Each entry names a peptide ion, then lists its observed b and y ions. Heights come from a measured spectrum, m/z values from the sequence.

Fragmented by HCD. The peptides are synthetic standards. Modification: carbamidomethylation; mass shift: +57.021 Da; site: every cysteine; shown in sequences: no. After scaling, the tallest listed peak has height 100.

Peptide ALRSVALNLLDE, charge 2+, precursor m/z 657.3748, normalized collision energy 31
148.060 16 y1
185.128 2 b2
263.087 49 y2
356.229 4 b7^2
376.171 8 y3
413.251 30 b8^2
469.793 22 b9^2
489.255 4 y4
527.330 6 b5
598.367 17 b6
711.451 27 b7
825.494 100 b8
938.578 72 b9
1051.662 29 b10
1166.689 8 b11

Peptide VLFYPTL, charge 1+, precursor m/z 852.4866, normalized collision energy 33
213.160 73 b2
233.150 13 y2
330.202 100 y3
360.228 56 b3
493.266 21 y4
523.292 3 b4

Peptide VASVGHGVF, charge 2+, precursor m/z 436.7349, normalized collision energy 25
166.086 19 y1
171.113 50 b2
258.145 6 b3
265.155 1 y2
304.661 2 b7^2
351.682 5 y7^2
354.195 2 b8^2
387.201 2 y8^2
459.235 5 y4
516.257 16 y5
551.294 1 b6
608.315 12 b7
615.325 9 y6
702.357 100 y7
707.383 14 b8
773.394 47 y8